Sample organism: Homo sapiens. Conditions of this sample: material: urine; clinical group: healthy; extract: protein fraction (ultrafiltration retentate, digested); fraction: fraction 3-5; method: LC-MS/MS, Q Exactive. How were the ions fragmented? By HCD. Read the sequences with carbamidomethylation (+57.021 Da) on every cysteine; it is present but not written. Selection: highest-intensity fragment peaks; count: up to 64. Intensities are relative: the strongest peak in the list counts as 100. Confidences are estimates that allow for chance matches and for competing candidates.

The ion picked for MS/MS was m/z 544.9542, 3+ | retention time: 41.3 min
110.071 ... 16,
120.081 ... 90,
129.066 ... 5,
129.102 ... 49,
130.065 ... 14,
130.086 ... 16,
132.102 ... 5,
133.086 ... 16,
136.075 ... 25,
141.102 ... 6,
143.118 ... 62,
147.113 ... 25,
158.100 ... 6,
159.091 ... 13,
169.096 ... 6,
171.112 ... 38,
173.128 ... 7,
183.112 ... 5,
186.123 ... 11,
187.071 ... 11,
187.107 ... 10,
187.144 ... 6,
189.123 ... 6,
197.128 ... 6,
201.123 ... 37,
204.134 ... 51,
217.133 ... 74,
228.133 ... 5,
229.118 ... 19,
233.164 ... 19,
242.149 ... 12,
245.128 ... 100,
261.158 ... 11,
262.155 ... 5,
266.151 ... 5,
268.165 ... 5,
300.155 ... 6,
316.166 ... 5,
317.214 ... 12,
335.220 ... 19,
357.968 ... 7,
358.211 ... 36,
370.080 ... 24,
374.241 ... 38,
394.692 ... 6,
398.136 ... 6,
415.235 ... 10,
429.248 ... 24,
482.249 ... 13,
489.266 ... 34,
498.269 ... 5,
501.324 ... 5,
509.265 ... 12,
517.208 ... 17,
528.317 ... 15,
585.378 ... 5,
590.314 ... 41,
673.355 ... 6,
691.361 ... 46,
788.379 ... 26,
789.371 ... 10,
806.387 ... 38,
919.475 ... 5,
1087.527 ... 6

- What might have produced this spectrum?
  VAPFLADLDTTDGLGK 99%

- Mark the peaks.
    147.113 y1+
  204.134 y2+
  374.241 y4+
  489.266 y5+
  590.314 y6+
  691.361 y7+
  806.387 y8+
  919.475 y9+
  171.112 b2+
  268.165 b3+
  415.235 b4+
  528.317 b5+
  129.102 y1-H2O+
  130.086 y1-NH3+
  186.123 y2-H2O+
  187.107 y2-NH3+
  673.355 y7-H2O+
  788.379 y8-H2O+
  394.692 y8-H2O++
  1087.527 y11-H2O+
  143.118 a2+
  141.102 int(AP-CO)
  169.096 int(AP)
  187.071 int(AD)
  201.123 int(DL-CO)
  217.133 int(PF-CO)
  228.133 int(GLG)
  229.118 int(DL)
  233.164 int(FL-CO)
  245.128 int(PF)
  261.158 int(FL)
  300.155 int(LAD)
  316.166 int(APF)
  358.211 int(PFL)
  429.248 int(APFL)
  120.081 imm F

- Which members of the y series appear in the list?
  y1, y2, y4, y5, y6, y7, y8 and y9.

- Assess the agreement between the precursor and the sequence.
  theoretical_mz=544.9542; error=+0.1 ppm.

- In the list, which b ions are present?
  b2, b3, b4 and b5.